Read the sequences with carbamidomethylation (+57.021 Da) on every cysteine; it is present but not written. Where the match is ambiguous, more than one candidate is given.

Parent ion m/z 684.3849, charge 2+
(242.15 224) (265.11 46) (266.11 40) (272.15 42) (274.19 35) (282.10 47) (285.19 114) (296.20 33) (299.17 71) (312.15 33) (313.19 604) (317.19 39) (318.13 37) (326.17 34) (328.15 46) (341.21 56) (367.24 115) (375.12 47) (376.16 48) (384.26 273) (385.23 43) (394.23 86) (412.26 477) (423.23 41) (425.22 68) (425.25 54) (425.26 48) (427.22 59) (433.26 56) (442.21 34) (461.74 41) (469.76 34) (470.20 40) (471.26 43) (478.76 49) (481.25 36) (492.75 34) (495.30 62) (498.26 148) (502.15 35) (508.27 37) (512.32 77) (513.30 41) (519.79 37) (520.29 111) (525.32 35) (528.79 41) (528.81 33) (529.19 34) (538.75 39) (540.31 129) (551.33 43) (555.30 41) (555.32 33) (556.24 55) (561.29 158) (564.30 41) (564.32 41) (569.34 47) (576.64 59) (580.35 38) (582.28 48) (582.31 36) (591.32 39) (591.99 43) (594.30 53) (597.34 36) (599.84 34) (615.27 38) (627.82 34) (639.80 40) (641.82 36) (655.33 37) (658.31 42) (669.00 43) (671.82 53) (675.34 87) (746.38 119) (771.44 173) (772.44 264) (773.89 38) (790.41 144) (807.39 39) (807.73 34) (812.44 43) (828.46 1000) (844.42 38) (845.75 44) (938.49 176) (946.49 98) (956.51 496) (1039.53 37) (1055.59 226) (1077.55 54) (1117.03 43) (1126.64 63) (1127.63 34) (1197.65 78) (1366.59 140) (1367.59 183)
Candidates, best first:
- GLAAVQGPLETGVR (near certain, 99%)
PTMs: none
Chemical formula: C59H102N18O19
Monoisotopic mass: 1366.7569 Da
Error: -1.2 ppm
Explained intensity: 50%
Protein's organism: Caulobacter vibrioides
Precursor neutral mass: 1366.755 Da
Order not fixed by the main ion series: G1-L2, P8-L9, E10-G12, V13-R14
Identified fragments:
mz,ion
242.15,b3
274.19,y2
285.19,a4
299.17,internal-AVQ
313.19,b4
384.26,a5
412.26,b5
469.76,y9-18(2+)
478.76,y9(2+)
512.32,a6
519.79,y10-17(2+)
540.31,b6
555.30,y11-17(2+)
561.29,y5
569.34,a7
597.34,b7
771.44,y7
828.46,y8
956.51,y9
1055.59,y10
1077.55,b12-17
1197.65,y12

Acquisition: The sample derives from Caulobacter vibrioides NA1000. Sample conditions: strain: NA1000; material: whole cells. Protein cleavage by trypsin. Acquisition was done on timsTOF Pro.